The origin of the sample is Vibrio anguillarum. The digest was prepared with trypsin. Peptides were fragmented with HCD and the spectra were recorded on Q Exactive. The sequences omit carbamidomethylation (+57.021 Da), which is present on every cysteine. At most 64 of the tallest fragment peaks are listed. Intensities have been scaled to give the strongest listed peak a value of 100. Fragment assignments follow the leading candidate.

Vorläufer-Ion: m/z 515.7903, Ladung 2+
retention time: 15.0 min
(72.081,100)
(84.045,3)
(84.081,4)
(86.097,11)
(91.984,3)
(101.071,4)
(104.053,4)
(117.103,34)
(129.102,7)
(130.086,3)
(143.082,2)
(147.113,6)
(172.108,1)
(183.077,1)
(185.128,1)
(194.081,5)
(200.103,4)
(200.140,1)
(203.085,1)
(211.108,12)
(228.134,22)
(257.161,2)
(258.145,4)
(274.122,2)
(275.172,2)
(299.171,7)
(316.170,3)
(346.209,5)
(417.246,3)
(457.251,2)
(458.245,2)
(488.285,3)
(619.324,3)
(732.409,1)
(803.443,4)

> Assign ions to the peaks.
147.113 [y(1)], 275.172 [y(2)], 346.209 [y(3)], 417.246 [y(4)], 488.285 [y(5)], 619.324 [y(6)], 732.409 [y(7)], 803.443 [y(8)], 228.134 [b(2)], 299.171 [b(3)], 129.102 [y(1)-H2O], 130.086 [y(1)-NH3], 257.161 [y(2)-H2O], 258.145 [y(2)-NH3], 211.108 [b(2)-NH3], 200.140 [a(2)], 143.082 [AA internal], 172.108 [QA-CO internal], 185.128 [AL internal], 200.103 [QA internal], 203.085 [MA internal], 274.122 [MAA internal], 316.170 [ALM internal], 72.081 [V immonium], 84.045 [Q-NH3 immonium], 84.081 [K-NH3 immonium], 86.097 [L/I immonium], 101.071 [Q immonium], 104.053 [M immonium]

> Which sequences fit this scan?
VQALMAAAQK (very high)

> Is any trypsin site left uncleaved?
No.

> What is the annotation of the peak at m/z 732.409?
It is y(7) at m/z 732.409: the last 7 residues (LMAAAQK), charge 1+.

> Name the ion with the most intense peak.
Peak at m/z 72.081, assigned V immonium: the immonium ion of valine.